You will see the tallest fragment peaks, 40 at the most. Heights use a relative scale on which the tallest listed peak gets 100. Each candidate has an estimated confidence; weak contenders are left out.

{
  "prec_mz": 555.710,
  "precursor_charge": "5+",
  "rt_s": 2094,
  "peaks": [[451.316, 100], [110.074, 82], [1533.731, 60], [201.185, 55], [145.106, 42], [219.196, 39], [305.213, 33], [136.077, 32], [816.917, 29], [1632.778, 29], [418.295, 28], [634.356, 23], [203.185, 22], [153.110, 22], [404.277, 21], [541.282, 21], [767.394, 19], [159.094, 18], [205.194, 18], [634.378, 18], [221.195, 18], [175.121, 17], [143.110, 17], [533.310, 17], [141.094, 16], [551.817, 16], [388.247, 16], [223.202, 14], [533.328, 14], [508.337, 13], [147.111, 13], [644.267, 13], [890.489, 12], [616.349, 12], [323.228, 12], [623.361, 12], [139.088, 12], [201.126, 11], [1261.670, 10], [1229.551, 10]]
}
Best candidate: [iTRAQ8plex]-LDLEDGRWEDVHVITGALK[iTRAQ8plex]
ID confidence: high
Also possible: none close
Monoisotopic mass: 2773.5224 Da
Intensity explained: 40%
Cleavages seen: 6 of 18
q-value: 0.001
From protein: Rho GTPase activating protein 27 (PLEKHM1, A0ABI7XTM9)
Protein positions: 831-849
Order not shown by the fragments: L3-D5, G6-D10, H12-L18
Interpreted peaks: Imm-H at 110.07; Imm-W at 159.09; intact tag at 305.21; y5-H2O^2 at 388.25; b1 at 418.30; y1 at 451.32; b2 at 533.33; b11^2 at 816.92; b5 at 890.49; b10 at 1533.73

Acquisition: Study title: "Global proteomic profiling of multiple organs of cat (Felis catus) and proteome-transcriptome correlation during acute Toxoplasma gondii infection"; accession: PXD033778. Source species: Felis catus. The protease here was trypsin. Data were collected on TripleTOF 5600.